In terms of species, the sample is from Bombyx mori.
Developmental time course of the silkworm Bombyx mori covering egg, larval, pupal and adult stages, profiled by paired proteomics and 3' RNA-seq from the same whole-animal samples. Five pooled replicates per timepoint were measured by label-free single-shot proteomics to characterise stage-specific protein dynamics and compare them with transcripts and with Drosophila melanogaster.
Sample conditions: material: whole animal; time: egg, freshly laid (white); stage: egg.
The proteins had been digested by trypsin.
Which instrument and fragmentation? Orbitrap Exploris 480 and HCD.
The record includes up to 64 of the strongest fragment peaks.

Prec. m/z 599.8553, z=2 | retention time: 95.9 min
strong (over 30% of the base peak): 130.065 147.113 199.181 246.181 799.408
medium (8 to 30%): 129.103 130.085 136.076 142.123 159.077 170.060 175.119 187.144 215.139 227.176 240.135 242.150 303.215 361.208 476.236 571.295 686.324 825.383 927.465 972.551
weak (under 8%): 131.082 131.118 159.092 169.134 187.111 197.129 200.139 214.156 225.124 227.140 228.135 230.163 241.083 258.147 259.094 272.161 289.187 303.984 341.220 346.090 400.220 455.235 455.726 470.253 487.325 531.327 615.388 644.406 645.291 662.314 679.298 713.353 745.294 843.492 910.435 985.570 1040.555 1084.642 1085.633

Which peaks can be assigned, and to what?
- 199.18: a2
- 147.11: y1
- 129.10: y1-H2O
- 130.09: y1-NH3
- 227.18: b2
- 972.55: y8
- 1085.63: y9
- 341.22: int NIL
- 843.49: y7
- 487.33: y4
- 615.39: y5

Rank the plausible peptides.
IIEDIQNILK
ID confidence: almost certain
Alternatives: none

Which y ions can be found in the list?
y1, y4, y5, y7, y8 and y9.